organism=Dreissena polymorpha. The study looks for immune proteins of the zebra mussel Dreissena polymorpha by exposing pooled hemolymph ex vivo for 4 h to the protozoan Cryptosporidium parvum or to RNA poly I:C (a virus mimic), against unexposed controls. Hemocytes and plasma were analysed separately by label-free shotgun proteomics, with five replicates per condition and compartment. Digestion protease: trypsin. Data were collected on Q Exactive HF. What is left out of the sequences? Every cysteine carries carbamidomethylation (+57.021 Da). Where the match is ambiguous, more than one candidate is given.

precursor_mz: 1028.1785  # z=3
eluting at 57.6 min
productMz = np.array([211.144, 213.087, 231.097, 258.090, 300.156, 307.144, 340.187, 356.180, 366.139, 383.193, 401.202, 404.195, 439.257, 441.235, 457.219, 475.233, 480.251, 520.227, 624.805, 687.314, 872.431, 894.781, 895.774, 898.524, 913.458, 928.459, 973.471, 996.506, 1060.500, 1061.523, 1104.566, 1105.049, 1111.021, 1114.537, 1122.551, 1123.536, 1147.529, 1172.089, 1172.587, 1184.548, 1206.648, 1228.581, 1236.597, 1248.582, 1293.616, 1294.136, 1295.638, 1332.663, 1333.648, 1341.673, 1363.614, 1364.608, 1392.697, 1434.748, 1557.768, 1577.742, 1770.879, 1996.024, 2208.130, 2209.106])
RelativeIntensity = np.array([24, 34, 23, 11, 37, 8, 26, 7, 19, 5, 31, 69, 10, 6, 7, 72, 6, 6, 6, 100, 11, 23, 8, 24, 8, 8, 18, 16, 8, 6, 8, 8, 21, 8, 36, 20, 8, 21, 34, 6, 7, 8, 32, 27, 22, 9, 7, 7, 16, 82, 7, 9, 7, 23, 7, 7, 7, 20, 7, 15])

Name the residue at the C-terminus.
It is lysine (K).

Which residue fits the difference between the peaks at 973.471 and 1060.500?
That is a gap of 87.029, so it matches serine (S) (residue mass 87.032).

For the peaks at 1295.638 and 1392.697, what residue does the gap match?
Gap 97.059: proline (P), residue mass 97.053.

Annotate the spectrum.
y6+ 687.31
y25++ 1341.67
y4+ 475.23
y3+ 404.20
b3+ 300.16
y21++ 1122.55
internal PD 213.09
y22++ isotope 1172.59
y23++ 1236.60
b4+ 401.20
y12+ 1248.58
internal PIE 340.19
internal PI 211.14
internal ET 231.10
y22++ 1172.09
y9+ 973.47
internal PC 258.09
y8+ 872.43
internal PIEV 439.26
y13+ isotope 1364.61
y11+ 1147.53
y2+ 307.14
y10+ 1060.50
b13+ 1392.70
b12+ 1295.64
y17-NH3+ 1770.88
y25-H2O++ 1332.66
y15+ 1577.74
y4-H2O+ 457.22
y13+ 1363.61
internal LETP 441.24
y12++ 624.81
b5-H2O+ 480.25
b4-H2O+ 383.19

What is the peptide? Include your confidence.
GLETPIEVGENRPITIDTSSTGKPDAPCK, very strong

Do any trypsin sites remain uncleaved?
Count: 0.

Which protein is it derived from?
Uncharacterized protein (DPMN_118122, A0A9D4JN80), residues 2015 to 2043.